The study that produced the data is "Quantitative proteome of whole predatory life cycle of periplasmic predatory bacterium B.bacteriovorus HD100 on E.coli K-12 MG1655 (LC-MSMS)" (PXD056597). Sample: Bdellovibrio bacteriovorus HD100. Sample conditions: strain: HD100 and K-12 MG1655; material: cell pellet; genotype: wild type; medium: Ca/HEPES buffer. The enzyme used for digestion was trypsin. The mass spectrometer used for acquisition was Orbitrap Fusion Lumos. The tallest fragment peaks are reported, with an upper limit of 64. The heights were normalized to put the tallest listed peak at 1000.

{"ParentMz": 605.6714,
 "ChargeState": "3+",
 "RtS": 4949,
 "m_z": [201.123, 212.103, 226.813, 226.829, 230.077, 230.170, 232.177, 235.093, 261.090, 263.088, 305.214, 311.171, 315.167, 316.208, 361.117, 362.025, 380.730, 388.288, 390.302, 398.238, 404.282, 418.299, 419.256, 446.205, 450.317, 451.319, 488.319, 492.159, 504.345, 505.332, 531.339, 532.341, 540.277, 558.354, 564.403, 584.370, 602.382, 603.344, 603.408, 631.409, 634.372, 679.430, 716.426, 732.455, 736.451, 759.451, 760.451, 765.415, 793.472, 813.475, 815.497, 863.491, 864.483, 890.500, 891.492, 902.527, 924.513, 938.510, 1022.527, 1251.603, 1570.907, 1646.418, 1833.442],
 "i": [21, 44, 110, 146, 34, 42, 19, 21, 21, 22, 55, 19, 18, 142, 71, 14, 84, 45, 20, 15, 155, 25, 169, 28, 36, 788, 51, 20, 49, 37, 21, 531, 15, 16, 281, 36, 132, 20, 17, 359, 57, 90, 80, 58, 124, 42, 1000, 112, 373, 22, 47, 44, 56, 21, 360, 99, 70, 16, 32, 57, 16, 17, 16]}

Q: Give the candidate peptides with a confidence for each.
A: (+304.21)-NLVEMMGGDIK(+304.21)
Confidence: very strong, 99%

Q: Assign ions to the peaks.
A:
- int(GGD), 230.077
- int(MM-CO), 235.093
- int(EM), 261.090
- int(MM), 263.088
- tag ion, 305.214
- int(MGGD), 361.117
- b1+, 419.256
- y1+, 451.319
- a2+, 504.345
- b2+, 532.341
- y2+, 564.403
- a3+, 603.408
- b3+, 631.409
- y3+, 679.430
- a4+, 732.455
- y4+, 736.451
- b4+, 760.451
- y5+, 793.472
- a5+, 863.491
- b5+, 891.492
- y6+, 924.513
- b6+, 1022.527
- b9+, 1251.603

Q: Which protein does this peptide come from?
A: histidine kinase (Bd3779, Q6MGY7), residues 419 to 429.

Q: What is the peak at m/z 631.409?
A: The ion at m/z 631.409 is b3+, corresponding to the first 3 residues (NLV), charge 1+.

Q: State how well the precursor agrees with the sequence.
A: Theoretical m/z = 605.6715, thus error = -0.2 ppm.

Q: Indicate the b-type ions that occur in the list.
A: b1, b2, b3, b4, b5, b6 and b9.